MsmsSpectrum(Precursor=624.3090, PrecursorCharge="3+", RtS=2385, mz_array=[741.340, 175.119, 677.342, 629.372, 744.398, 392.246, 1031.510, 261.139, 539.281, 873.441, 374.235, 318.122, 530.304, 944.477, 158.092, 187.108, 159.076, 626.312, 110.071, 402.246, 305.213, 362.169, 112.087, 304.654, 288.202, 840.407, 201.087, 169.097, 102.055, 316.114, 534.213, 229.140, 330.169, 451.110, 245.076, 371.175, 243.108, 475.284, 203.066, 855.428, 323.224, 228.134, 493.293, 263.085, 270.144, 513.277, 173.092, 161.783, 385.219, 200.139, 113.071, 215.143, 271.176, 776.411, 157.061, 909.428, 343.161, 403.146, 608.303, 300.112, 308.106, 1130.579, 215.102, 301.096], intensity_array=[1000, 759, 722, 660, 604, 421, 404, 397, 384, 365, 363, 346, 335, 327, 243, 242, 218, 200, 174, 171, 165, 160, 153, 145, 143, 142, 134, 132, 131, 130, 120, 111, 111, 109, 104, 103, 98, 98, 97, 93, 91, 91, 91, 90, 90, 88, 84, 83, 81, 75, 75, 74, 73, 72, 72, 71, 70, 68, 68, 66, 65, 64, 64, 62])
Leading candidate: [+304.2071]-SM[+15.9949]SDVSAEDVQNLR
Estimated probability: 99%
Mods: a TMTpro tag on the N-terminus and oxidation on M2; Elemental formula: C69[13C]7H128N20[15N]2O30S; Calculated mass: 1869.9063 Da; Intensity explained: 76%; Cleavages seen: 13 of 13; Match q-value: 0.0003; Protein match: LIM domain only protein 7 (LMO7, Q8WWI1); Protein positions: 704-717; Taxon: Homo sapiens; Observed mass: 1869.905 Da; Order not fixed by the main ion series: none
Annotation: 175.119 = y1; 288.202 = y2; 402.246 = y3; 530.304 = y4; 629.372 = y5; 744.398 = y6; 873.441 = y7; 944.477 = y8; 1031.510 = y9; 1130.579 = y10; 392.246 = b1; 539.281 = b2; 626.312 = b3; 741.340 = b4; 840.407 = b5; 158.092 = y1-NH3; 271.176 = y2-NH3; 385.219 = y3-NH3; 513.277 = y4-NH3; 855.428 = y7-H2O; 475.284 = b2-CH4SO; 608.303 = b3-H2O; 677.342 = b4-CH4SO; 776.411 = b5-CH4SO; 909.428 = b6-H2O; 159.076 = internal SA; 169.097 = internal VS-H2O; 173.092 = internal AE-CO; 187.108 = internal VS; 200.139 = internal VQ-CO; 201.087 = internal AE; 203.066 = internal SD; 215.102 = internal DV; 228.134 = internal VQ; 243.108 = internal QN; 245.076 = internal ED; 316.114 = internal AED; 343.161 = internal DVQ; 403.146 = internal SAED; 102.055 = imm. E; 112.087 = imm. R-NH3; 305.213 = cleaved tag

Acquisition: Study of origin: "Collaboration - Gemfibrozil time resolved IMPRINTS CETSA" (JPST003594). The sample was obtained from Homo sapiens. Recorded for this sample: strain: PC3; fraction: 18. Protease used: trypsin. The instrument in this experiment was Q Exactive; ions were fragmented by HCD.